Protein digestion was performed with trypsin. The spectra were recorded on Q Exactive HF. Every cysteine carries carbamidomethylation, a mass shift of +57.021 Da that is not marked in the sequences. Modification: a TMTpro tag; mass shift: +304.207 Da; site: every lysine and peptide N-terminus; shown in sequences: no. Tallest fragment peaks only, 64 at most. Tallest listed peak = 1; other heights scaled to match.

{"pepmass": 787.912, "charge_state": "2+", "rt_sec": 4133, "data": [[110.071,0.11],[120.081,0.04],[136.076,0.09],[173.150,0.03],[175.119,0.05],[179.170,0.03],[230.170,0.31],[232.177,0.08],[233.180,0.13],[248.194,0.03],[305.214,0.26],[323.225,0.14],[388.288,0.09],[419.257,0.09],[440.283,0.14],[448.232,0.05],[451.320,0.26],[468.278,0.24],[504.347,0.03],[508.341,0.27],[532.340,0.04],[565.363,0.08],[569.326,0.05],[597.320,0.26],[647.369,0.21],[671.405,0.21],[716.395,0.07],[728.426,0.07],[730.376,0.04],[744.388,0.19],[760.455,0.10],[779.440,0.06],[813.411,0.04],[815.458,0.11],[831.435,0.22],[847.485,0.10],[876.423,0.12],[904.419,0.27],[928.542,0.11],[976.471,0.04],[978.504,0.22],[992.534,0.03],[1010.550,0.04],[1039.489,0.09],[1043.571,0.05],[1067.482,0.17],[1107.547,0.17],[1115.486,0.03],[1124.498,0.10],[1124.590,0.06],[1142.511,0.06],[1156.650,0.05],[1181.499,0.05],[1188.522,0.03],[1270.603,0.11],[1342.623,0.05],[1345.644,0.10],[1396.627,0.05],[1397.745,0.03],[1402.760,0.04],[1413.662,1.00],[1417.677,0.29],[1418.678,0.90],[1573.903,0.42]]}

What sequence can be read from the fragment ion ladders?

The precursor has m/z 787.912 and charge 2+, which gives a neutral mass of 1573.809 Da.

y ladder from the C-terminus, baseline water + proton = 19.018:
y1 451.320: +432.302 = K(+304.21)
y2 508.341: +57.021 = G
y3 671.405: +163.064 = Y
y4 831.435: +160.030 = C(+57.02)
y5 978.504: +147.069 = F
y6 1107.547: +129.043 = E
MH+ - last y ion: 467.27 = Y with the terminal +304.21

b fragments, read from the N-terminus, starting with one proton (1.007):
b1 468.278: +467.271 = Y with the terminal +304.21
b2 597.320: +129.042 = E
b3 744.388: +147.068 = F
b4 904.419: +160.031 = C(+57.02)
b5 1067.482: +163.063 = Y
b6 1124.498: +57.016 = G
From the final b ion to the full peptide (MH+, water subtracted): 432.31 = K(+304.21)

Spectrum assigned to YEFCYGK (calc. 1573.810 Da).

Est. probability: 99%
Annotated peaks: y1 451.320 | y2 508.341 | y3 671.405 | y4 831.435 | y5 978.504 | y6 1107.547 | b1 468.278 | b2 597.320 | b3 744.388 | b4 904.419 | b5 1067.482 | b6 1124.498 | a1 440.283 | a2 569.326 | a3 716.395 | a4 876.423 | a5 1039.489 | immonium F 120.081 | immonium Y 136.076 | cleaved tag 305.214